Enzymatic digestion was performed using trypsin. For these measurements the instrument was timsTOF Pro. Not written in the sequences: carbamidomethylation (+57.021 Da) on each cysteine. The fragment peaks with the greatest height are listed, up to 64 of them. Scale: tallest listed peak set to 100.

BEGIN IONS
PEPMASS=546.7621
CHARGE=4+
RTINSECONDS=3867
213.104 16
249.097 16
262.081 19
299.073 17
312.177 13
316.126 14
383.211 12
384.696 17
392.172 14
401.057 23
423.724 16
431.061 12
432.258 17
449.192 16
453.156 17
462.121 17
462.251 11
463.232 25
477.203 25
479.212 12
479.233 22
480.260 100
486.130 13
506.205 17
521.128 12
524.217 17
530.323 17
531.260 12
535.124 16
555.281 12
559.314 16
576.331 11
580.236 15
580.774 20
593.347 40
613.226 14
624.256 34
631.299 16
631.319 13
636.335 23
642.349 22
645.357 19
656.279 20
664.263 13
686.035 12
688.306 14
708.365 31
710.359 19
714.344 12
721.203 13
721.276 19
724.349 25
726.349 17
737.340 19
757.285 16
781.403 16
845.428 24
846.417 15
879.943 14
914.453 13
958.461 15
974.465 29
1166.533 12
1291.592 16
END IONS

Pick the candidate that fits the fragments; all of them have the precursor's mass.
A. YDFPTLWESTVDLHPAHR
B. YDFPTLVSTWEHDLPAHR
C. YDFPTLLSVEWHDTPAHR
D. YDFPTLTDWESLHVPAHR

B = YDFPTLVSTWEHDLPAHR. For the b and y ions, the match counts are 9 for A, 13 for B, 7 for C and 7 for D.

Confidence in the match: 99%
Fragment annotation: 312.177 y2 | 383.211 y3 | 462.251 y4-H2O | 463.232 y4-NH3 | 479.233 y8-NH3 2+ | 480.260 y4 | 580.774 y9 2+ | 593.347 y5 | 624.256 b5 | 631.299 y10 2+ | 708.365 y6 | 724.349 y12 2+ | 737.340 b6 | 845.428 y7 | 879.943 y15 2+ | 974.465 y8